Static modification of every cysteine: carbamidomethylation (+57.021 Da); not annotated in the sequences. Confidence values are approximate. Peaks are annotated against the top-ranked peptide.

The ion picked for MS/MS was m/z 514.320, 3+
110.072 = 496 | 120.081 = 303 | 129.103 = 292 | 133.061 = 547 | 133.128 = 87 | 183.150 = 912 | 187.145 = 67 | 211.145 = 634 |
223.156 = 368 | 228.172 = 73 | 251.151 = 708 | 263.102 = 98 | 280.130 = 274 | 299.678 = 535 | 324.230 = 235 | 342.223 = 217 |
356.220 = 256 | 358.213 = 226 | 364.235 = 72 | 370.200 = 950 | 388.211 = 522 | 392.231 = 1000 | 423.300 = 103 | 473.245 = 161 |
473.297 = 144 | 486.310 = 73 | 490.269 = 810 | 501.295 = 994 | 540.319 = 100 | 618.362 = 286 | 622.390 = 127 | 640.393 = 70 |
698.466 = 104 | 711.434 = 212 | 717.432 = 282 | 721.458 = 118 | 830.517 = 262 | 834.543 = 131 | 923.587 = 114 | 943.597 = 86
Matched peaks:
501.30 → b4
370.20 → b3-H2O
183.15 → int. IP-CO
490.27 → y4
251.15 → b2
211.15 → int. IP
133.06 → y1
299.68 → b5++
388.21 → b3
110.07 → imm(H)
223.16 → a2
120.08 → imm(F)
618.36 → y5
717.43 → y6
280.13 → y2
830.52 → y7
356.22 → b6++
324.23 → int. IPL
358.21 → int. PLF
711.43 → b6
473.25 → y4-NH3
473.30 → a4
923.59 → b8
423.30 → int. PLLV
263.10 → y2-NH3
943.60 → y8
486.31 → int. KPLF
228.17 → int. VK
364.24 → int. IHI
Candidates, best first:
* HIHIPLLVKPLFN: secure, 99%
Modifications: none; Intensity explained: 82%; Backbone bonds with an ion: 10 of 12; Protein match: Retinol dehydrogenase 14 (RDH14, Q9HBH5); Position in protein: 257-269; Organism: Homo sapiens; Observed mass: 1539.938 Da

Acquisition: The sample material stems from Homo sapiens. The sample: extract: whole proteome; method: triplex SILAC (light/medium/heavy), basic reversed-phase fractionation, Q Exactive; silac mix: light DMSO, medium lenalidomide 1 uM, heavy lenalidomide 10 uM; fraction: 14. MS/MS fragmentation: HCD.